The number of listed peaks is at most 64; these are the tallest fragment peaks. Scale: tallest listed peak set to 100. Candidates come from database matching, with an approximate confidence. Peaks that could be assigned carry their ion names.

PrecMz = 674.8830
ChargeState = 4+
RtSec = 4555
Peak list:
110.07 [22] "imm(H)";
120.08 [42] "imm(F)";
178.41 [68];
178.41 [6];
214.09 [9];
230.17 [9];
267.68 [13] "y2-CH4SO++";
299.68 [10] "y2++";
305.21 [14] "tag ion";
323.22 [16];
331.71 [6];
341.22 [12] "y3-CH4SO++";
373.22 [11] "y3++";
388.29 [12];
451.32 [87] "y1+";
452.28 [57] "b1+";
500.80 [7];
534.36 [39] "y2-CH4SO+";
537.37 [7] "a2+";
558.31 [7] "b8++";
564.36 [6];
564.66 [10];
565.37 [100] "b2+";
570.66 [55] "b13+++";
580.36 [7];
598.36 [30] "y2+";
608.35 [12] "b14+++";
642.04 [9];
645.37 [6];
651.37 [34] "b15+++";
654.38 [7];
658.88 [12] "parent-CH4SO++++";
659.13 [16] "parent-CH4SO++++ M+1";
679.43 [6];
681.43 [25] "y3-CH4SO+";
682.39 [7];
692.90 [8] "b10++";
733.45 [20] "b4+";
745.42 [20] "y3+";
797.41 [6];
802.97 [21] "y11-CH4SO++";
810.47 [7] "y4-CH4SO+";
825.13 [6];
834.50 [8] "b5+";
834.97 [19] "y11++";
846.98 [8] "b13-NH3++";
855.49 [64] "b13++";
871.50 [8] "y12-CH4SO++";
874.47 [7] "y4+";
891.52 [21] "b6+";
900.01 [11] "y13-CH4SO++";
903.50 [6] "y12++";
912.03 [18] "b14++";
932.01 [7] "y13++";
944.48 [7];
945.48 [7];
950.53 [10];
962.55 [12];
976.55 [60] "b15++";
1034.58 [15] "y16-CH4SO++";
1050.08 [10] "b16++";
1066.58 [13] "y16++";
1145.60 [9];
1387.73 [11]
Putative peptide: [TMTpro]-FIPATGHSLRPLDIEFM[Oxidation]K[TMTpro]
ID confidence: confident
PTMs: a TMTpro tag on the N-terminus, oxidation on M17 and a TMTpro tag on K18; Molecular formula: C112[13C]14H200N26[15N]4O32S; Calculated monoisotopic mass: 2695.5017 Da; Error: +0.5 ppm; Explained intensity: 79%; Bond coverage: 13 of 17; Measured neutral mass: 2695.503 Da

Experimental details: The sample comes from Homo sapiens. Peptides were generated by digestion with trypsin. The instrument in this experiment was Orbitrap Fusion Lumos; ions were fragmented by HCD.